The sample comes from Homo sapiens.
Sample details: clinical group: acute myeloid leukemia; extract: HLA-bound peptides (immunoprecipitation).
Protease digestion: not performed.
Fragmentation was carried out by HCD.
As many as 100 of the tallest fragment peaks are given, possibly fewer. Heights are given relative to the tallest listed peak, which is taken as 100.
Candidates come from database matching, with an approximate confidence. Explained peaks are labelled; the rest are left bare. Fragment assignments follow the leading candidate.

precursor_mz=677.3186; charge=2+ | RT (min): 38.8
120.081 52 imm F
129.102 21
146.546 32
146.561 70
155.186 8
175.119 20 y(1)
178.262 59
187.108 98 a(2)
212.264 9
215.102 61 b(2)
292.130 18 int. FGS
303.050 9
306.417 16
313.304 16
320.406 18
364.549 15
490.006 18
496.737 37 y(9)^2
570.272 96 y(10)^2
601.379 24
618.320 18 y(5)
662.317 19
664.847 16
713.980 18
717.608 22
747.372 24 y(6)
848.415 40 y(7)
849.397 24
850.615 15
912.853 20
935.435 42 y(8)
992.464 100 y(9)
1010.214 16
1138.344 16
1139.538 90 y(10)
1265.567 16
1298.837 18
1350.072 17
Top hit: DVFGSTEEGEKR
Conf.: 99%
Other candidates: -
Modifications: none | Calculated mass: 1352.6208 Da | Protein: 26S proteasome non-ATPase regulatory subunit 12 (PSMD12, O00232) | Residues: 339-350 | Precursor neutral mass: 1352.623 Da